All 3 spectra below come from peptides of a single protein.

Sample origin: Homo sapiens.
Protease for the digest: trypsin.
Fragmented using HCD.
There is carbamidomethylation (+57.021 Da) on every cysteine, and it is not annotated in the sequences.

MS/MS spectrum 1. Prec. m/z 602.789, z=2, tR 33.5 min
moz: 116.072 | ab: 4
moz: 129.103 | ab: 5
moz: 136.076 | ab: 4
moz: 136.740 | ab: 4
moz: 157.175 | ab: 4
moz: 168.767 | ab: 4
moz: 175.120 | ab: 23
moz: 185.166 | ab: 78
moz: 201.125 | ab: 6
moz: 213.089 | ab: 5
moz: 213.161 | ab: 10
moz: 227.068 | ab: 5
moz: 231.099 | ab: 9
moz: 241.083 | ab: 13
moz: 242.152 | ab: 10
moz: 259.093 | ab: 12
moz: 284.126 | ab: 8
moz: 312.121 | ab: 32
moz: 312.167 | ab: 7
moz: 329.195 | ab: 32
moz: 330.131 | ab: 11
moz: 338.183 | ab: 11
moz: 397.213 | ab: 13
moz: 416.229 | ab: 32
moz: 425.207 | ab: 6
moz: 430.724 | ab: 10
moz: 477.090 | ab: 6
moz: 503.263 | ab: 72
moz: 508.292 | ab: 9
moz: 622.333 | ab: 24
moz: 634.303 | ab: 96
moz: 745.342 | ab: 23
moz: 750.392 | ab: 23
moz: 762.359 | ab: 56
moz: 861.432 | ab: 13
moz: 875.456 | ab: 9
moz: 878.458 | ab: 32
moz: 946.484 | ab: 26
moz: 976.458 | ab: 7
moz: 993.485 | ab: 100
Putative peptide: EEALQMSSPGR
ID confidence: secure
Fragment ions: 175.120: y1, 231.099: a2, 241.083: b2-H2O, 242.152: int(LQ), 259.093: b2, 312.121: b3-H2O, 312.167: y3-NH3, 329.195: y3, 330.131: b3, 416.229: y4, 425.207: b4-H2O, 503.263: y5, 634.303: y6, 745.342: y7-NH3, 762.359: y7, 875.456: y8, 946.484: y9

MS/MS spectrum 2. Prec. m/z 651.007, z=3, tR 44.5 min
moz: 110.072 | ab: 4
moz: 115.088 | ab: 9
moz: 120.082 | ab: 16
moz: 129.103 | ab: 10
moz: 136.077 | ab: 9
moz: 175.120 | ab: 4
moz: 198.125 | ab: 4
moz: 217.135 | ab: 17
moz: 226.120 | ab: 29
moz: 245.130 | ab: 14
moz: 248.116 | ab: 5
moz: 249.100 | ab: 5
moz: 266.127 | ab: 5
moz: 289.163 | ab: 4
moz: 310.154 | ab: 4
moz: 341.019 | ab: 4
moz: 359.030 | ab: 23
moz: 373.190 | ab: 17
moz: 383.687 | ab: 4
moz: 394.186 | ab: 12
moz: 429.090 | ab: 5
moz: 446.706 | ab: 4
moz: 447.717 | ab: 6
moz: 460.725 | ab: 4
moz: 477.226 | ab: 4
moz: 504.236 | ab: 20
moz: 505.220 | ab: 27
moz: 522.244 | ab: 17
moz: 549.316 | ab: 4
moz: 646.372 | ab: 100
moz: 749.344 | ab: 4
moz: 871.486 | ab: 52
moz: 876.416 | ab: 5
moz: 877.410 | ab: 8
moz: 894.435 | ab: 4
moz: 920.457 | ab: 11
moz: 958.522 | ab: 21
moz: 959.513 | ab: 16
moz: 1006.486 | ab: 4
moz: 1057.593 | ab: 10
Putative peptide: QHQQPFQVSPQPFLNR
ID confidence: secure
Fragment ions: 110.072: imm H, 120.082: imm F, 175.120: y1, 198.125: int(QP-CO), 217.135: int(PF-CO), 226.120: int(QP), 245.130: int(PF), 248.116: b2-H2O, 249.100: b2-NH3, 266.127: b2, 289.163: y2, 310.154: b5^2, 373.190: int(QPF), 383.687: b6^2, 394.186: b3, 447.717: b7^2, 504.236: b4-H2O, 505.220: b4-NH3, 522.244: b4, 549.316: y4, 646.372: y5, 749.344: b6-NH3, 871.486: y7, 876.416: b7-H2O, 877.410: b7-NH3, 894.435: b7, 958.522: y8, 1057.593: y9

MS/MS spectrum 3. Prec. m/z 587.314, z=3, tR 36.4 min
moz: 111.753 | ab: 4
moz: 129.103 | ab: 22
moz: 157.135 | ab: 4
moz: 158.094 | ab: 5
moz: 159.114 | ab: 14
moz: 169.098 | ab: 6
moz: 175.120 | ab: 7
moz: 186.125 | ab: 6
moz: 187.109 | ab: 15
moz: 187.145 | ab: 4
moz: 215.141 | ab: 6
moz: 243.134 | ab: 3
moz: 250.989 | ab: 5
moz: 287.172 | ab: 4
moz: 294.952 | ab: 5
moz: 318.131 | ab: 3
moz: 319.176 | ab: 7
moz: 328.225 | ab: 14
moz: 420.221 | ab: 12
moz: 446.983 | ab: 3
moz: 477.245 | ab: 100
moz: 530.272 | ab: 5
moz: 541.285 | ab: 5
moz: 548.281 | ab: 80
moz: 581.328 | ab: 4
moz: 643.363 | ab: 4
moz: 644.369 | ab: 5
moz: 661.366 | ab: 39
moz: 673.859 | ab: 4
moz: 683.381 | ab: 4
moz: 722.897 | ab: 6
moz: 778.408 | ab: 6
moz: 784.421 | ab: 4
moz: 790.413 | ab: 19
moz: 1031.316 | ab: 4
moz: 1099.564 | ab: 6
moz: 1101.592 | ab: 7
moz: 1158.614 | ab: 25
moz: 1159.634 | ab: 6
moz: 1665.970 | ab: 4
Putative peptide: VSETGKGPTLELAGTGSR
ID confidence: secure
Fragment ions: 158.094: y1-NH3, 159.114: a2, 169.098: b2-H2O, 175.120: y1, 186.125: int(GK), 187.109: b2, 187.145: int(TL-CO), 215.141: int(TL), 243.134: int(LE), 287.172: int(TGK), 318.131: int(SET), 319.176: y3, 420.221: y4, 477.245: y5, 530.272: y6-H2O, 541.285: b11-H2O^2, 548.281: y6, 643.363: y7-H2O, 661.366: y7, 722.897: y15^2, 778.408: y16-H2O^2, 790.413: y8, 1099.564: b11, 1101.592: y11, 1158.614: y12

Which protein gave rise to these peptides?
Putative Polycomb group protein ASXL2 (ASXL2, Q76L83).

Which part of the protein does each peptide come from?
EEALQMSSPGR (433-443), QHQQPFQVSPQPFLNR (592-607), VSETGKGPTLELAGTGSR (720-737).

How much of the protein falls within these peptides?
A total of 45 of 1435 residues (3%).